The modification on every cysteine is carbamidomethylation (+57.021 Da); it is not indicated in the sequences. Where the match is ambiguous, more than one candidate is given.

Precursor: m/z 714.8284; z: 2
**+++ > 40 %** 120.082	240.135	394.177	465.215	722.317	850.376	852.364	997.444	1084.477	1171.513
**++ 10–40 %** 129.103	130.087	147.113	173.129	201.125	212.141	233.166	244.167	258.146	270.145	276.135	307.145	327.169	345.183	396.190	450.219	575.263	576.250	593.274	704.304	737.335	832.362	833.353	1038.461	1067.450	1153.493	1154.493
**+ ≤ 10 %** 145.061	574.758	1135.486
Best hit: GSISSFQEQASCK
Confidence: very strong, 99%
Could also be: none
Mods: only the fixed ones
Molecular formula: C58H93N17O23S
Calculated monoisotopic mass: 1427.6351 Da
Error: +5.0 ppm
Share of listed intensity explained: 84%
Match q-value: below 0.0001
Peak labels:
ion	m/z
F immonium	120.082
y1-H2O	129.103
y1-NH3	130.087
b2	145.061
y1	147.113
int(SI-CO)	173.129
int(SI)	201.125
b3-H2O	240.135
b3	258.146
int(FQ)	276.135
y2	307.145
b4-H2O	327.169
y3	394.177
y4	465.215
y5-H2O	575.263
y5-NH3	576.250
y5	593.274
y6-H2O	704.304
y6	722.317
y7-H2O	832.362
y7-NH3	833.353
y7	850.376
y8	997.444
y9-NH3	1067.450
y9	1084.477
y10-H2O	1153.493
y10-NH3	1154.493
y10	1171.513

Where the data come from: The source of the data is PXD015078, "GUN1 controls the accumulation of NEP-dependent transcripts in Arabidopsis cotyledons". Source species: Arabidopsis thaliana. Experimental condition: strain: Col-0; genotype: wild type; material: seedlings (cotyledons); treatment: none (no lincomycin); time: 6 days after sowing; extract: soluble protein fraction. The proteins had been digested by trypsin. MS instrument: Q Exactive.